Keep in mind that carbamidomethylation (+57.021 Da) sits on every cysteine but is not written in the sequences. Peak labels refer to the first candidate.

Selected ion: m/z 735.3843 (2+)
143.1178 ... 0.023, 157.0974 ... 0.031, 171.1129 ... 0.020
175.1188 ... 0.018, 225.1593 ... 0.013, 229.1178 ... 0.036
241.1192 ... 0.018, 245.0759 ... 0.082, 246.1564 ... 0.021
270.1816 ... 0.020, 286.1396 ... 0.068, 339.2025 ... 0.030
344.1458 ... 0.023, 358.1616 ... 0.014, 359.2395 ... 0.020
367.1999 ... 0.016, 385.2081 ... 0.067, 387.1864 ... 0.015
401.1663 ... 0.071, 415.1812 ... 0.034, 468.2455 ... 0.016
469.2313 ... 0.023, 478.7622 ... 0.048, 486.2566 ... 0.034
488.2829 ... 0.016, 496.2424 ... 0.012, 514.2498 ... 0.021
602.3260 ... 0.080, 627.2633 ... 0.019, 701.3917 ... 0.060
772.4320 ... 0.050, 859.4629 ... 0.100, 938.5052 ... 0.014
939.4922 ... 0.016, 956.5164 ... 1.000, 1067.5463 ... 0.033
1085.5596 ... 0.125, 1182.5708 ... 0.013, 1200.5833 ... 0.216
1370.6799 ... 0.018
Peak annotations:
143.12  int(GI-CO)
157.10  b_2+
171.11  int(GI)
175.12  y_1+
229.12  int(ID)
245.08  int(DE)
246.16  y_2+
270.18  b_3+
286.14  int(GID)
358.16  int(IDE)
359.24  y_3+
367.20  b_4-H2O+
385.21  b_4+
415.18  int(GIDE)
478.76  y_9++
486.26  a_5+
488.28  y_4+
496.24  b_5-H2O+
514.25  b_5+
602.33  y_5+
701.39  y_6+
772.43  y_7+
859.46  y_8+
938.51  y_9-H2O+
939.49  y_9-NH3+
956.52  y_9+
1067.55  y_10-H2O+
1085.56  y_10+
1182.57  y_11-H2O+
1200.58  y_11+
1370.68  y_13+
Shortlist:
#1 VGIDEPSAVNEIAR [0.99]
PTMs: none
Error: +1.3 ppm
Bonds covered: 13 of 13
Observed mass: 1468.754 Da
Residues the ladder does not order: none

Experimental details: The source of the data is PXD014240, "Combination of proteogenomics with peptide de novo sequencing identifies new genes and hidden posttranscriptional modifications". Organism: Sordaria macrospora. The peptides come from proteins digested with trypsin.